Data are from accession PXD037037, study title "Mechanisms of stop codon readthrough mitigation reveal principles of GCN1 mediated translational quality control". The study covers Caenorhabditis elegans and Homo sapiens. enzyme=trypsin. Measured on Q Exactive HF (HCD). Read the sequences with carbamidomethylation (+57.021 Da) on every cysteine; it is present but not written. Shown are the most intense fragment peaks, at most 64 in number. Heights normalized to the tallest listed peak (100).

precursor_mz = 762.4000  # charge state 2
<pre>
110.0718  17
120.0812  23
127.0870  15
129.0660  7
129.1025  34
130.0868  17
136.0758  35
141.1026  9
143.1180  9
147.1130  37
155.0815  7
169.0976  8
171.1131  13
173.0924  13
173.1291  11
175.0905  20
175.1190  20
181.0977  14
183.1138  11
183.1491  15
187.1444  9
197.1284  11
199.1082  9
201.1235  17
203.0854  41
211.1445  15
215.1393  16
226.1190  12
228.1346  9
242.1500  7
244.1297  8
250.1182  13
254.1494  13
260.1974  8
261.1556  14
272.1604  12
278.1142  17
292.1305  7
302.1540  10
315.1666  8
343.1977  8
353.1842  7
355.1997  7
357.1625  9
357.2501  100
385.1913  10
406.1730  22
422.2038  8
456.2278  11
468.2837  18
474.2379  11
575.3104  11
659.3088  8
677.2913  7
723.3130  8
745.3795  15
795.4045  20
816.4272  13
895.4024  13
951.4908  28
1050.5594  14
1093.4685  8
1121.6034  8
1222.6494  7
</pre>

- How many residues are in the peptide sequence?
  Peptide length = 15 residues.

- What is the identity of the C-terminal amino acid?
  Lysine [K].

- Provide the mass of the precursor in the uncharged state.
  1522.785 Da, found by subtracting 1.00728 from the m/z and multiplying the difference by 2.

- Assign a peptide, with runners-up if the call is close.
  AMVTAVGVGYSNLNK (prob. 0.99)

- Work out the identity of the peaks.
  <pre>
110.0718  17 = n/a
120.0812  23 = n/a
127.0870  15 = n/a
129.0660  7 = n/a
129.1025  34 = y1-H2O
130.0868  17 = y1-NH3
136.0758  35 = immonium Y
141.1026  9 = n/a
143.1180  9 = n/a
147.1130  37 = y1
155.0815  7 = n/a
169.0976  8 = n/a
171.1131  13 = n/a
173.0924  13 = n/a
173.1291  11 = n/a
175.0905  20 = a2
175.1190  20 = n/a
181.0977  14 = n/a
183.1138  11 = n/a
183.1491  15 = n/a
187.1444  9 = n/a
197.1284  11 = n/a
199.1082  9 = n/a
201.1235  17 = n/a
203.0854  41 = b2
211.1445  15 = n/a
215.1393  16 = n/a
226.1190  12 = n/a
228.1346  9 = int. AVG
242.1500  7 = n/a
244.1297  8 = y2-NH3
250.1182  13 = n/a
254.1494  13 = int. VTA-H2O
260.1974  8 = n/a
261.1556  14 = y2
272.1604  12 = int. VTA
278.1142  17 = n/a
292.1305  7 = n/a
302.1540  10 = b3
315.1666  8 = int. SNL
343.1977  8 = n/a
353.1842  7 = n/a
355.1997  7 = n/a
357.1625  9 = n/a
357.2501  100 = n/a
385.1913  10 = b4-H2O
406.1730  22 = n/a
422.2038  8 = n/a
456.2278  11 = b5-H2O
468.2837  18 = n/a
474.2379  11 = b5
575.3104  11 = y5
659.3088  8 = n/a
677.2913  7 = n/a
723.3130  8 = n/a
745.3795  15 = n/a
795.4045  20 = y7
816.4272  13 = n/a
895.4024  13 = n/a
951.4908  28 = y9
1050.5594  14 = y10
1093.4685  8 = n/a
1121.6034  8 = y11
1222.6494  7 = y12
</pre>